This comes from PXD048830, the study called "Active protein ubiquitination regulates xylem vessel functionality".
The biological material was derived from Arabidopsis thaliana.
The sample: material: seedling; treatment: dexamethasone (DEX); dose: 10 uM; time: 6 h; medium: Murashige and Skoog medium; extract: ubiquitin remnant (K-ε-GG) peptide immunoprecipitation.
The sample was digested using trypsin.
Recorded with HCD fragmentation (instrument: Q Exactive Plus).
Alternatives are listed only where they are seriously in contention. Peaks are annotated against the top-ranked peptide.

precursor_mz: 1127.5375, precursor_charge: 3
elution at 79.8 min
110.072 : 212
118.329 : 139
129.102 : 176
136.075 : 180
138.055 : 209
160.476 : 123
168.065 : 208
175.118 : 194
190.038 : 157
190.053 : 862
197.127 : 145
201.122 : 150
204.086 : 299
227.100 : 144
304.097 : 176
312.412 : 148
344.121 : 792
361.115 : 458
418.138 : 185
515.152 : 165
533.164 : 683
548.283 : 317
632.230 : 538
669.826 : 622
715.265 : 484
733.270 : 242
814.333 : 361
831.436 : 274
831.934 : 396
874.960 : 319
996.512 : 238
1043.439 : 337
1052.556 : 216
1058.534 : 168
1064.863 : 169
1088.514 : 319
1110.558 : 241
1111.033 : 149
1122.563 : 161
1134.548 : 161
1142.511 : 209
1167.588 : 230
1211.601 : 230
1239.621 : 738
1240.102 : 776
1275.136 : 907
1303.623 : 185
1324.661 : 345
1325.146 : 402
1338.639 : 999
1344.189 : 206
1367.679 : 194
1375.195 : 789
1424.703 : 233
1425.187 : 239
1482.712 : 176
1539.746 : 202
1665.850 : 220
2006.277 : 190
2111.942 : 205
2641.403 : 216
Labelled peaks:
ion	m/z
y1 +R	175.118
y4 +PFE	548.283
y8	1043.439
y9 +V	1142.511
y11 +PV	1338.639
y11++	669.826
y14++ +PLL	831.436
y15++ +S	874.960
y17++ +LK(gg)	1052.556
y19++ +DD	1167.588
y21++ +GS	1239.621
y22++ +A	1275.136
y23++ +V	1324.661
y24++ +T	1375.195
y25++ +V	1424.703
b1 +(ac)-M(ox)	190.053
b2 +N	304.097
b3 +G	361.115
b4 +G	418.138
b5 +D	533.164
b6 +V	632.230
b7 +T	733.270
b5-H2O	515.152
b7-H2O	715.265
b8-H2O	814.333
b21-H2O++	1111.033
internal PV	197.127
internal VT	201.122
internal EP	227.100
internal NGGD	344.121
immonium H	110.072
y14++ isotope	831.934
Match: (ac)-M(ox)NGGDVTVAGSDDLK(gg)SPLLPVVHNDEPFER
Confidence in the match: secure, 99%
Molecular formula: C144H226N40O52S
Calculated mass: 3379.5990 Da
Mass error: -2.5 ppm
Matched intensity: 66%
Observed mass: 3379.591 Da